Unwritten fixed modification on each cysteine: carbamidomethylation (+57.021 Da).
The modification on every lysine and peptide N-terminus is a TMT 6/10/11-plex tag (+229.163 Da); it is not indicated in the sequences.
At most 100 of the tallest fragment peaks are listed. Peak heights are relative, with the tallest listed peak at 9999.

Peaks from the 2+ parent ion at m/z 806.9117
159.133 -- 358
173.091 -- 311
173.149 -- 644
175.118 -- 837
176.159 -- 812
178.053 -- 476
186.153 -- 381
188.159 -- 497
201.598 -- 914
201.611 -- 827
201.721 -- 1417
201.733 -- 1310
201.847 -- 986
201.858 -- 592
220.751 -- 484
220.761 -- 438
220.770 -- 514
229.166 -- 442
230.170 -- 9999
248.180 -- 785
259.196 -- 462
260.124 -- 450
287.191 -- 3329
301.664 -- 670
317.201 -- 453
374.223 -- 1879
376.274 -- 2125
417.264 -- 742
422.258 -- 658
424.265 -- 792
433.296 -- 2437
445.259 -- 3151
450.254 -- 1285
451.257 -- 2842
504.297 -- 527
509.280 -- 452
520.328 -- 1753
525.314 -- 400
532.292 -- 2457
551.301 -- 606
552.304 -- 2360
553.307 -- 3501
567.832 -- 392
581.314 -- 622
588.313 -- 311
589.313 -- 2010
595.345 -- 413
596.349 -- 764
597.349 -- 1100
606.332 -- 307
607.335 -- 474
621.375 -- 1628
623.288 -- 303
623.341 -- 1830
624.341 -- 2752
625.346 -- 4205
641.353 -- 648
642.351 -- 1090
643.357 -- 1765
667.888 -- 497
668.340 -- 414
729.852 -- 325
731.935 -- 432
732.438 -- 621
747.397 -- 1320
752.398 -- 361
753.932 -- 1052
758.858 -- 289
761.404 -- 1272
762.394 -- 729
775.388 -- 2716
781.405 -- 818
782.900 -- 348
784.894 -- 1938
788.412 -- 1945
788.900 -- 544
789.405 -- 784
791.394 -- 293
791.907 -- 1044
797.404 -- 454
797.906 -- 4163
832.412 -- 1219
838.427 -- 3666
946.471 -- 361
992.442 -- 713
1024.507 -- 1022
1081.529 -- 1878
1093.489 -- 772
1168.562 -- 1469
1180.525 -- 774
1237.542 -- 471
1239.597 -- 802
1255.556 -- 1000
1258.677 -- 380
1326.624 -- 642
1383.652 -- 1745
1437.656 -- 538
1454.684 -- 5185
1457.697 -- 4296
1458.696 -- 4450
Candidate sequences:
  GSASGWGCTSGK (near certain, 99%)
PTMs: only the fixed ones
Monoisotopic mass: 1611.8081 Da
Precursor error: +0.5 ppm
Protein's organism: Oceanidesulfovibrio marinus
Measured neutral mass: 1611.809 Da
Residues whose order the peaks leave open: none
Interpreted peaks: 230.170 -> whole tag | 797.906 -> precursor-H2O^2+ | 838.427 -> y6 | 287.191 -> b1 | 445.259 -> b3 | 775.388 -> b6 | 532.292 -> b4 | 433.296 -> y2 | 376.274 -> y1 | 589.313 -> b5 | 374.223 -> b2 | 1081.529 -> y8 | 520.328 -> y3 | 621.375 -> y4 | 1168.562 -> y9 | 747.397 -> a6 | 832.412 -> b7 | 1024.507 -> y7 | 781.405 -> y5 | 1239.597 -> y10 | 1180.525 -> b10 | 1093.489 -> b9 | 417.264 -> a3 | 992.442 -> b8 | 1326.624 -> y11 | 504.297 -> a4 | 1237.542 -> b11 | 259.196 -> a1

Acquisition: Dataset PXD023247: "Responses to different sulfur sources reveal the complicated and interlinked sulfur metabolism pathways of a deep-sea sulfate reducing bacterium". Sample source (organism): Oceanidesulfovibrio marinus. Conditions of this sample: run type: fraction series; strain: CS1; material: cells. Digestion: trypsin. Spectra from Q Exactive Plus, fragmentation method HCD.